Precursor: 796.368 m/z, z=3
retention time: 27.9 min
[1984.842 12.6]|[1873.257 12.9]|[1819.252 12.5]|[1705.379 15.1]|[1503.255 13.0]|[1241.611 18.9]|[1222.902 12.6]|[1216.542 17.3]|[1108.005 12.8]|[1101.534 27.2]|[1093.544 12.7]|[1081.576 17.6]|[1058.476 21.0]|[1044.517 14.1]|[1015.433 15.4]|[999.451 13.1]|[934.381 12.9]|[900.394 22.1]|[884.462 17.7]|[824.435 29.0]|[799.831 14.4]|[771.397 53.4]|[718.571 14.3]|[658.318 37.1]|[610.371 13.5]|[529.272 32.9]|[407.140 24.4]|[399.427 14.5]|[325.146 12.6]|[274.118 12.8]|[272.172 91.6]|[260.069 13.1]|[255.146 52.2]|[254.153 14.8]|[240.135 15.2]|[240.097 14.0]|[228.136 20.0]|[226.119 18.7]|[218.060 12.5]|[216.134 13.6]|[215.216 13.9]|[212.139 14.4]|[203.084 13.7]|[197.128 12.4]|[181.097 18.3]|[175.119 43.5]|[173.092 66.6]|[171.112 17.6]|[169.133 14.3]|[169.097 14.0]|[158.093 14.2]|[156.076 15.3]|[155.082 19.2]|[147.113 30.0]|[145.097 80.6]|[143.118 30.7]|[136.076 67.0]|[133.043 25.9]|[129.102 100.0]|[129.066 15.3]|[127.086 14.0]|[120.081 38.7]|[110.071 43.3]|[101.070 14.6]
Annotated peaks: y1 +R 175.12 | y2 +P 272.17 | y4 +QE 529.27 | y5 +E 658.32 | y6 +L 771.40 | y8 +C(cam)L 1044.52 | y9 +G 1101.53 | y19++ 1108.01 | b2 +TA 173.09 | b19++ 1058.48 | y1-NH3 158.09 | y2-NH3 255.15 | b2-H2O 155.08 | b3-H2O 254.15 | a2 145.10 | immonium Q 101.07 | immonium C(cam) 133.04
Matches:
1. TAVSSNRNPEDDGC(cam)LLEQEPR | good
Explained intensity: 40%; Cleavages seen: 8 of 20; Order not shown by the fragments: T1-A2, V3-D12, C14-L15, Q18-E19

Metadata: Sample conditions: run type: standard. Fragmentation method: HCD. These are synthetic peptides, not a digest.